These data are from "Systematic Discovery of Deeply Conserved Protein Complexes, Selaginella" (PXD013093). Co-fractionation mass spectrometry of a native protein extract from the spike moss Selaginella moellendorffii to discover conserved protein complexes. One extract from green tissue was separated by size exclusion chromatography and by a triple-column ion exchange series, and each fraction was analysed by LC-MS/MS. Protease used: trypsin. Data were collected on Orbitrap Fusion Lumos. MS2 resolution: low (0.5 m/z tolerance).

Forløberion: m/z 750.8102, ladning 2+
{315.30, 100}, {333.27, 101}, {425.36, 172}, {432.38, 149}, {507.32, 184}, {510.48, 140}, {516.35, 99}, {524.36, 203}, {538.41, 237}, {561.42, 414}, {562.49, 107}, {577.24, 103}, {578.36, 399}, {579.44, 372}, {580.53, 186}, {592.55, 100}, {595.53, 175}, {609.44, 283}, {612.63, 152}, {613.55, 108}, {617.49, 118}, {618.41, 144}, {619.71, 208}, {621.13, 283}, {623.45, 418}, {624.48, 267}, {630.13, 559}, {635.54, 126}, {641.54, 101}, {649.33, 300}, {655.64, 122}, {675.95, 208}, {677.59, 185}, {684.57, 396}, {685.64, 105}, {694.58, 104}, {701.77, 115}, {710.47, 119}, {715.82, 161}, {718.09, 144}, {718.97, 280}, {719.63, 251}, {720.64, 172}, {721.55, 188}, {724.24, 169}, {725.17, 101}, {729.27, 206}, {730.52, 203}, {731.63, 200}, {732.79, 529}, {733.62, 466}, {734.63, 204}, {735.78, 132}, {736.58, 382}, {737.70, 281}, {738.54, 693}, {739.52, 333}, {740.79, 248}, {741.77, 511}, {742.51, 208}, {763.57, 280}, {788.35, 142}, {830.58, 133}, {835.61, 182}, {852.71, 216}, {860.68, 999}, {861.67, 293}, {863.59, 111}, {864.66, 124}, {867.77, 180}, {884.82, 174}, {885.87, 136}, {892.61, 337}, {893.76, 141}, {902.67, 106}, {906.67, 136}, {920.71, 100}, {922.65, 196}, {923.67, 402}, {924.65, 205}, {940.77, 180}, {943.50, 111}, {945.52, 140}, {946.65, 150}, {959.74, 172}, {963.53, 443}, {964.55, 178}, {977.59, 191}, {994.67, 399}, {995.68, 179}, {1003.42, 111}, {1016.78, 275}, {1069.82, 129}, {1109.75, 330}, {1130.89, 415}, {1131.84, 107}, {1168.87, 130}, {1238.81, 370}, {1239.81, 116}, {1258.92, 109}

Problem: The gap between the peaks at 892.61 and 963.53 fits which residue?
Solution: The gap comes to 70.92. The residue that fits is alanine (A), residue mass 71.04.

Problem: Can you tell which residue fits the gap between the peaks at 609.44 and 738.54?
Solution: That is a gap of 129.10, so it matches glutamate (E) (residue mass 129.04).

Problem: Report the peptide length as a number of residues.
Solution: Length: 13 residues.

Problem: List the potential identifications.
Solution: YFNIAENAADEED
Match confidence: secure, 99%
Other candidates: none

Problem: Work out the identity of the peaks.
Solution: 425.36 b3, 507.32 y4, 510.48 a4, 538.41 b4, 578.36 y5, 592.55 b5-NH3, 609.44 b5, 649.33 y6, 721.55 b6-NH3, 738.54 b6, 739.52 b6 iso1, 741.77 parent-H2O++, 763.57 y7, 835.61 b7-NH3, 852.71 b7, 892.61 y8, 893.76 y8 iso1, 906.67 b8-NH3, 923.67 b8, 924.65 b8 iso1, 963.53 y9, 964.55 y9 iso1, 977.59 b9-NH3, 994.67 b9, 995.68 b9 iso1, 1109.75 b10, 1238.81 b11, 1239.81 b11 iso1

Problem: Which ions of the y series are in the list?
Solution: y4, y5, y6, y7, y8 and y9.

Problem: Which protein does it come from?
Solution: Large ribosomal subunit protein eL22 (SELMODRAFT_270704, D8RB37), residues 116 to 128.